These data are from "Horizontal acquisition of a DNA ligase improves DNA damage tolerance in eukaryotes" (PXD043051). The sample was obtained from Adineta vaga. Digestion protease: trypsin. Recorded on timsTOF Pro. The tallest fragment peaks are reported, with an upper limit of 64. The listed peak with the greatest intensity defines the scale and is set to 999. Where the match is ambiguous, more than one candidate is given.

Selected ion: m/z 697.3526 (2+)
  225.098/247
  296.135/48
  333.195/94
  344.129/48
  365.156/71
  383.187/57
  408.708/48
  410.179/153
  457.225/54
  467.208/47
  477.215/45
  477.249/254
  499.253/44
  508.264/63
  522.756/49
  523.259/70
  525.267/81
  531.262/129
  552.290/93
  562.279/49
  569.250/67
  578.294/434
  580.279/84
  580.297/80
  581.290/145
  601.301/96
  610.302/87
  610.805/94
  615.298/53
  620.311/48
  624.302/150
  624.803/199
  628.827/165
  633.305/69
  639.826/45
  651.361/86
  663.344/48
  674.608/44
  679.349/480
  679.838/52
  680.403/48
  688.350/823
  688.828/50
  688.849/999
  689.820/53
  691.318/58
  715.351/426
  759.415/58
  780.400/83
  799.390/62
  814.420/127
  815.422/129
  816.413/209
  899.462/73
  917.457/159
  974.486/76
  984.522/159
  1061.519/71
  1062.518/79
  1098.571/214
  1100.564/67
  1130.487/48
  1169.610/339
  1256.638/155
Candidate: none found
Observed mass: 1392.691 Da